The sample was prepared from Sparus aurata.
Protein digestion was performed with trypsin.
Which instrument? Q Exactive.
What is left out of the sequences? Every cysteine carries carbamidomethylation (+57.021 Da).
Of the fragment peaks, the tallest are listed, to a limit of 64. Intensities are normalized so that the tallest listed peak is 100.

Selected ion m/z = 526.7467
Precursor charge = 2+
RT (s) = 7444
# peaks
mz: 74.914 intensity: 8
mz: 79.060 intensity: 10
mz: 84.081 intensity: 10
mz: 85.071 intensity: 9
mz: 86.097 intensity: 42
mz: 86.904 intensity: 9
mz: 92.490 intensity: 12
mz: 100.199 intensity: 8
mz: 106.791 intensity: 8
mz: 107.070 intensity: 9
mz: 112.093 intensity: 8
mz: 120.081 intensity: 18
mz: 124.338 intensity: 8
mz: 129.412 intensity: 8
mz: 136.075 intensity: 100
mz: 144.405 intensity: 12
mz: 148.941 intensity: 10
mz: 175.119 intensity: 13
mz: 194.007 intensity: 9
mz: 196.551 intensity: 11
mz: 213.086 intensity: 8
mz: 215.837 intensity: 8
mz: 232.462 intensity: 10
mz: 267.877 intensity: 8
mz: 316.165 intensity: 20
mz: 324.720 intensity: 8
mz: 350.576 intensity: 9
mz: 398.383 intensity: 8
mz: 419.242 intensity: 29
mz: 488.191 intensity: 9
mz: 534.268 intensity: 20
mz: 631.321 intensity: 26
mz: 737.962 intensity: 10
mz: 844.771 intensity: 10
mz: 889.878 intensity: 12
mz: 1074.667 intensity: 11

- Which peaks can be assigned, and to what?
  175.119 y1 | 419.242 y3 | 534.268 y4 | 631.321 y5 | 316.165 y5^2 | 213.086 internal PD | 86.097 Imm-L/I | 120.081 Imm-F | 136.075 Imm-Y

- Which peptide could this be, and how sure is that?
  (pyro)-QFYPDMIR
Probability: 95%

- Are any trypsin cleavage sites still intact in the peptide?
  No, none.

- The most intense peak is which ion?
  That's Imm-Y at m/z 136.075, in other words the immonium ion of tyrosine.

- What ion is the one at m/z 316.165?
  It is y5^2 at m/z 316.165: the last 5 residues (PDMIR), charge 2+.

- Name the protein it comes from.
  Methanethiol oxidase (SELENBP1, A0A671U4Y0), residues 400 to 407.